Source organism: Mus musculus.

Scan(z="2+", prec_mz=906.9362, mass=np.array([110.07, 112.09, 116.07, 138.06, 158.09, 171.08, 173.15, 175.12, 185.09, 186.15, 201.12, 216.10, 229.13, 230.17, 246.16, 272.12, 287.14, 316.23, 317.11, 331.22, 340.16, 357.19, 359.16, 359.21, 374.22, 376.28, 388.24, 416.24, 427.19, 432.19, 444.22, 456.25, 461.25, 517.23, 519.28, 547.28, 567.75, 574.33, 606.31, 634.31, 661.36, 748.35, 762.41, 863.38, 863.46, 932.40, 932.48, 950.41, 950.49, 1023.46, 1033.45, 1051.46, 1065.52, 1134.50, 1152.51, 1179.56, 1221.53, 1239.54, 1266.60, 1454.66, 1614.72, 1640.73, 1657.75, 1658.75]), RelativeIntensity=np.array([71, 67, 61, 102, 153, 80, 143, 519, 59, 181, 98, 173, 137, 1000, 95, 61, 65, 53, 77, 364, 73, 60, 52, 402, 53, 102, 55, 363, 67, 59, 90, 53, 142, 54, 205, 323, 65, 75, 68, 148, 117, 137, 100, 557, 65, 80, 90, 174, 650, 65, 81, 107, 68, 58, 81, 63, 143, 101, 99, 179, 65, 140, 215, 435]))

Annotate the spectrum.
y1 = 175.12; y2 = 246.16; y3 = 374.22; y4 = 461.25; y5 = 574.33; y6 = 661.36; y7 = 762.41; y8 = 863.46; y9 = 950.49; y10 = 1065.52; y11 = 1179.56; y12 = 1266.60; y14 = 1454.66; b1 = 359.21; b2 = 416.24; b3 = 547.28; b4 = 634.31; b5 = 748.35; b6 = 863.38; b7 = 950.41; b8 = 1051.46; b9 = 1152.51; b10 = 1239.54; y1-NH3 = 158.09; y2-NH3 = 229.13; y3-NH3 = 357.19; y4-NH3 = 444.22; y9-H2O = 932.48; b7-H2O = 932.40; b8-H2O = 1033.45; b9-H2O = 1134.50; b10-H2O = 1221.53; a1 = 331.22; a2 = 388.24; a3 = 519.28; a4 = 606.31; a8 = 1023.46; internal SI = 201.12; internal SQ = 216.10; internal SQA = 287.14; internal SNN[+0.9840] = 317.11; immonium R-NH3 = 112.09; cleaved tag = 230.17

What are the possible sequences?
[+229.1629]-EGMSNN[+0.9840]STTSISQAR
How sure: 0.99
Competing matches: nothing close

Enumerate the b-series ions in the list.
b1, b2, b3, b4, b5, b6, b7, b8, b9 and b10.

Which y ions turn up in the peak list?
y1, y2, y3, y4, y5, y6, y7, y8, y9, y10, y11, y12 and y14.